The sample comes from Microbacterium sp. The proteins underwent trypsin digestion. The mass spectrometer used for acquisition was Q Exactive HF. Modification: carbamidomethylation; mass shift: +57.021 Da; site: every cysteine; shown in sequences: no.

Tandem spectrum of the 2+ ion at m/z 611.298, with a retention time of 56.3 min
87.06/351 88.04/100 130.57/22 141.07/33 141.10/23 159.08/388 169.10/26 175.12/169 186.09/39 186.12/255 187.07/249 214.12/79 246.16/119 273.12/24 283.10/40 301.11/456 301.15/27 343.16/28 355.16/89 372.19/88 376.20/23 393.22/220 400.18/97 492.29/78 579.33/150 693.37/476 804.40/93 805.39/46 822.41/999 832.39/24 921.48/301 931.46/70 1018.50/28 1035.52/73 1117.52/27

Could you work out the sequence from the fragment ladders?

The 2+ precursor at m/z 611.298 corresponds to a neutral mass of 1220.581 Da.

y ions in order from the C-terminus, measured from water plus a proton (19.018):
y1 175.12: +156.10 = R
y2 246.16: +71.04 = A
y3 393.22: +147.06 = F
y4 492.29: +99.07 = V
y5 579.33: +87.04 = S
y6 693.37: +114.04 = N
y7 822.41: +129.04 = E
y8 921.48: +99.07 = V
y9 1035.52: +114.04 = N
Going from the last y ion to the whole peptide (MH+): 186.07 = a gap that could be W, or A + D, or E + G

For the b series, read from the N-terminus and start from a proton (1.007):
b? 187.07: +186.06 = a gap that could be W, or A + D, or E + G
b? 301.11: +114.04 = N
b? 400.18: +99.07 = V

Sequence with mass gaps: (186.06 Da)NVENSVFAR.

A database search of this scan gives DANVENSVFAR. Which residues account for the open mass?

DA weighs 186.064, for the gap of 186.06.
Calculated mass 1220.579 Da; observed 1220.581 Da.

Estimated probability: 0.99
Identified fragments:
* 175.12 = y1+
* 246.16 = y2+
* 393.22 = y3+
* 492.29 = y4+
* 579.33 = y5+
* 693.37 = y6+
* 822.41 = y7+
* 921.48 = y8+
* 1035.52 = y9+
* 187.07 = b2+
* 301.11 = b3+
* 400.18 = b4+
* 376.20 = y3-NH3+
* 804.40 = y7-H2O+
* 1018.50 = y9-NH3+
* 283.10 = b3-H2O+
* 88.04 = a1+
* 159.08 = a2+
* 273.12 = a3+
* 372.19 = a4+
* 186.09 = int(AN)
* 186.12 = int(NV-CO)
* 214.12 = int(NV)
* 301.15 = int(NSV)
* 343.16 = int(NVE)
* 87.06 = Imm-N